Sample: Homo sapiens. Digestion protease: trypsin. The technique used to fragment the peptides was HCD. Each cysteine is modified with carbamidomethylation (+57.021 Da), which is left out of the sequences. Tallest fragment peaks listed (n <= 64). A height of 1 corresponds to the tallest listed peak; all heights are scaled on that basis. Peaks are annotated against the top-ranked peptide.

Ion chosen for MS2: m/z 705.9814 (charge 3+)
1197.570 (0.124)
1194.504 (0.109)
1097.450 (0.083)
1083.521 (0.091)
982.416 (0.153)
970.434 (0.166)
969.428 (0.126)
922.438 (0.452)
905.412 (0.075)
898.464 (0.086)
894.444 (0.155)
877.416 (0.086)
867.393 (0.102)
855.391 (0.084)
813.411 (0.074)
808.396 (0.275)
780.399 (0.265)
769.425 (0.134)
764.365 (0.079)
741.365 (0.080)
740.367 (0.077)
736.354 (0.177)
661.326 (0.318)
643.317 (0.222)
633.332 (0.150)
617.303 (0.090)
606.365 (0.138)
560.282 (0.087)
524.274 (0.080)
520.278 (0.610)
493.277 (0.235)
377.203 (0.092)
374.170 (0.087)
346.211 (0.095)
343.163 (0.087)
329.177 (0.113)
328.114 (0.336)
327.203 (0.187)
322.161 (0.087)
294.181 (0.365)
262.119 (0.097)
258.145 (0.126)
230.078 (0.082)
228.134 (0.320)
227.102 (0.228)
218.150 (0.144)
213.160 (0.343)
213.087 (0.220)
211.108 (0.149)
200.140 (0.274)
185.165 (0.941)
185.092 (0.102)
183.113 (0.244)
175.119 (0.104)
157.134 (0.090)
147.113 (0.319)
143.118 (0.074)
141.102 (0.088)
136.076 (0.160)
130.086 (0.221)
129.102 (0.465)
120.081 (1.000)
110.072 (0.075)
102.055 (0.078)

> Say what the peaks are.
147.113 = y1; 294.181 = y2; 520.278 = y4; 736.354 = y6; 867.393 = y7; 982.416 = y8; 1097.450 = y9; 1194.504 = y10; 560.282 = b5; 661.326 = b6; 808.396 = b7; 922.438 = b8; 129.102 = y1-H2O; 130.086 = y1-NH3; 643.317 = b6-H2O; 322.161 = b6-H2O^2+; 905.412 = b8-NH3; 633.332 = a6; 780.399 = a7; 894.444 = a8; 328.114 = internal PDD; 374.170 = internal PEF; 102.055 = imm(E); 120.081 = imm(F)

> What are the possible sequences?
RSQSTTFNPDDMSEPEFK, probability 0.99

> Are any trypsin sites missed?
1 missed, following R1.

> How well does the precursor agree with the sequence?
Theoretical m/z = 705.9811, thus error = +0.4 ppm.

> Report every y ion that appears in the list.
y1, y2, y4, y6, y7, y8, y9 and y10.

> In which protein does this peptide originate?
Liprin-beta-1 (PPFIBP1, Q86W92), residues 598 to 615.